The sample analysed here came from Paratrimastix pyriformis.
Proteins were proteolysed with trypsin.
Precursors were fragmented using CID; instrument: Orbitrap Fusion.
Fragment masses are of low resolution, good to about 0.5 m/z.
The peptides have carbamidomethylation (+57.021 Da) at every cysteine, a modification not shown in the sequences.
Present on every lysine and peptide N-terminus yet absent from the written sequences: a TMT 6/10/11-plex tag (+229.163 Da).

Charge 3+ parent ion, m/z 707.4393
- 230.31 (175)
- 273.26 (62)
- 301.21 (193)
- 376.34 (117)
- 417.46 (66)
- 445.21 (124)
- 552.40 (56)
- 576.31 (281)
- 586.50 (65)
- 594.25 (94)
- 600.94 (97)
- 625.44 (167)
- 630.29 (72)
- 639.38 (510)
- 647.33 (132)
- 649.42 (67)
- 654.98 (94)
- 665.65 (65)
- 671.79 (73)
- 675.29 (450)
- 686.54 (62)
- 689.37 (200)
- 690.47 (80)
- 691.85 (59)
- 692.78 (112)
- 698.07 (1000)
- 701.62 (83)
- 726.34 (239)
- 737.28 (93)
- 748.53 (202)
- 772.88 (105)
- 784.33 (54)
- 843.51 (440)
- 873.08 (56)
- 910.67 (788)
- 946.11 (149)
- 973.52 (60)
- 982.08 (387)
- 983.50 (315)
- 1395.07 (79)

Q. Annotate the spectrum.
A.
- y1, 376.34
- y3, 576.31
- y4, 647.33
- y6, 843.51
- y7 2+, 600.94
- y8 2+, 649.42
- y9, 1395.07
- y9 2+, 698.07
- y10 2+, 748.53
- y13 2+, 910.67
- b1, 301.21
- b4, 625.44
- b5, 726.34
- b8 2+, 639.38
- b10 2+, 737.28
- b11 2+, 772.88
- b13 2+, 873.08
- a1, 273.26
- y9-H2O 2+ or y9-NH3 2+, 689.37
- precursor-H2O 3+, 701.62

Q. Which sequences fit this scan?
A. APVQTPPKPVAAEK
Match probability: 99%

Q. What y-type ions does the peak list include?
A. y1, y3, y4, y6, y7, y8, y9, y10 and y13.

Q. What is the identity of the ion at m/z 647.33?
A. The ion at m/z 647.33 is y4, corresponding to the last 4 residues (AAEK), charge 1+.

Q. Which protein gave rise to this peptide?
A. Hyaluronan/mRNA-binding protein domain-containing protein (PAPYR_10430, A0ABQ8U5Z8), residues 22 to 35.

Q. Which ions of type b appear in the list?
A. b1, b4, b5, b8, b10, b11 and b13.